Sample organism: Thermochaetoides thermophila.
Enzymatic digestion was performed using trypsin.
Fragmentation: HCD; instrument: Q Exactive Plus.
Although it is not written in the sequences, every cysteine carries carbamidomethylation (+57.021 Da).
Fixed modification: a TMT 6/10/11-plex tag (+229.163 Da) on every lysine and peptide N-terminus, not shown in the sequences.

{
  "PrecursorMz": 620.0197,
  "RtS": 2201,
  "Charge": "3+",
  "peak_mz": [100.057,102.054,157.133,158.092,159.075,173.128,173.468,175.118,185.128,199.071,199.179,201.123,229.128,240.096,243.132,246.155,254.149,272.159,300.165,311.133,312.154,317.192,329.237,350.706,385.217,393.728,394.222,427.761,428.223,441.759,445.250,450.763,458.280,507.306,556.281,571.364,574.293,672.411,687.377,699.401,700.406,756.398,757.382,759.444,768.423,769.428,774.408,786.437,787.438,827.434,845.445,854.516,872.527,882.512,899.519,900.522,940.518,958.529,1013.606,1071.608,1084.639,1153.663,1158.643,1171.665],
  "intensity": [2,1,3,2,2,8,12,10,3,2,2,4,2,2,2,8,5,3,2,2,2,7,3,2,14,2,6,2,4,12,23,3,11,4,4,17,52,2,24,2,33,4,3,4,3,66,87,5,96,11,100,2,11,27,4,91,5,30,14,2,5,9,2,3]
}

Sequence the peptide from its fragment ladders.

The precursor appears at m/z 620.0197 with charge 3+; its neutral mass is 1857.037 Da.

y series | from C-terminus | start H2O + H+ (19.018):
y1 175.118: +156.100 = R
y2 246.155: +71.037 = A
y3 317.192: +71.037 = A
y4 445.250: +128.058 = Q
y5 574.293: +129.043 = E
y6 687.377: +113.084 = L/I
y7 774.408: +87.031 = S
y8 845.445: +71.037 = A
y9 958.529: +113.084 = L/I
y10 1071.608: +113.079 = L/I
y11 1158.643: +87.035 = S
Beyond the last y ion, up to the whole peptide (MH+): 699.40 = an open gap

b ladder from the N-terminus, baseline proton = 1.007:
b1 329.237: +328.230 = V with the terminal +229.16
b2 458.280: +129.043 = E
b3 571.364: +113.084 = L/I
b4 700.406: +129.042 = E
b5 787.438: +87.032 = S
b6 900.522: +113.084 = L/I
b7 1013.606: +113.084 = L/I
b8 1084.639: +71.033 = A
b9 1171.665: +87.026 = S

Match = VELESLLASLEQAAR, mass (calc.) = 1857.041 Da. These steps cannot tell L from I.

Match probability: 99%
Peak identities: 102.05 -> immonium E | 157.13 -> LA-CO internal | 158.09 -> y1-NH3 | 159.08 -> AS internal | 173.13 -> SL-CO internal | 175.12 -> y1 | 185.13 -> LA internal | 201.12 -> SL internal | 229.13 -> y2-NH3 | 243.13 -> EL internal | 246.16 -> y2 | 254.15 -> LAS-H2O internal | 272.16 -> LAS internal | 300.17 -> y3-NH3 | 317.19 -> y3 | 329.24 -> b1 | 428.22 -> y4-NH3 | 445.25 -> y4 | 458.28 -> b2 | 556.28 -> y5-H2O | 571.36 -> b3 | 574.29 -> y5 | 672.41 -> a4 | 687.38 -> y6 | 700.41 -> b4 | 756.40 -> y7-H2O | 757.38 -> y7-NH3 | 759.44 -> a5 | 769.43 -> b5-H2O | 774.41 -> y7 | 787.44 -> b5 | 827.43 -> y8-H2O | 845.45 -> y8 | 872.53 -> a6 | 882.51 -> b6-H2O | 900.52 -> b6 | 940.52 -> y9-H2O | 958.53 -> y9 | 1013.61 -> b7 | 1071.61 -> y10 | 1084.64 -> b8 | 1153.66 -> b9-H2O | 1158.64 -> y11 | 1171.67 -> b9